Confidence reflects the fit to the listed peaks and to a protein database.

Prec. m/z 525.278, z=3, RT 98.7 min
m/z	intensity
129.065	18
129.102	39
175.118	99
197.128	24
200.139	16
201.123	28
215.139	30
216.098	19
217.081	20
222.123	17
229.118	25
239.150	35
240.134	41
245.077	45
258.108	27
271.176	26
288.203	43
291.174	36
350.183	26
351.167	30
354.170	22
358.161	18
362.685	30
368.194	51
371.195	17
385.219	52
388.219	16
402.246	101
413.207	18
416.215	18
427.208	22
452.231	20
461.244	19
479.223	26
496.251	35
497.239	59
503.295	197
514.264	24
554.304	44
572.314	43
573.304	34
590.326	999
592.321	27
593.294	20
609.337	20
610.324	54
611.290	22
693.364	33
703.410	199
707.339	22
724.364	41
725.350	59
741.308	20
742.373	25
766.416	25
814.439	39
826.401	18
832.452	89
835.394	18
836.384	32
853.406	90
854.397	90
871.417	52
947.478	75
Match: QKQELDEISTNIR
Certainty: 99%
Matched intensity: 82%
From protein: ESAT-6-like protein EsxB (esxB, P9WNK5)
Protein positions: 65-77
Organism: Mycobacterium tuberculosis
Observed mass: 1572.812 Da
Stretches of unproven order: Q1-Q3
Peak labels: y1+ 175.118; int. IS 201.123; int. TN 216.098; int. DE-CO 217.081; int. LD 229.118; b2-H2O+ 239.150; b2-NH3+ 240.134; int. DE 245.077; int. QE 258.108; y2-NH3+ 271.176; y2+ 288.203; int. ELD 358.161; b6-H2O++ 362.685; b3-NH3+ 368.194; int. QEL 371.195; b3+ 385.219; y3+ 402.246; int. ISTN 416.215; b7-H2O++ 427.208; b4-H2O+ 496.251; b4-NH3+ 497.239; y4+ 503.295; b4+ 514.264; y5-H2O+ 572.314; y5-NH3+ 573.304; y5+ 590.326; b5-H2O+ 609.337; b5-NH3+ 610.324; y6+ 703.410; b6-H2O+ 724.364; b6-NH3+ 725.350; b6+ 742.373; y7-H2O+ 814.439; y7+ 832.452; b7-H2O+ 853.406; b7-NH3+ 854.397; b7+ 871.417; y8+ 947.478

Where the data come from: Sample organism: Mycobacterium tuberculosis H37Rv. Peptides were generated by digestion with trypsin. Data acquired on Orbitrap Eclipse.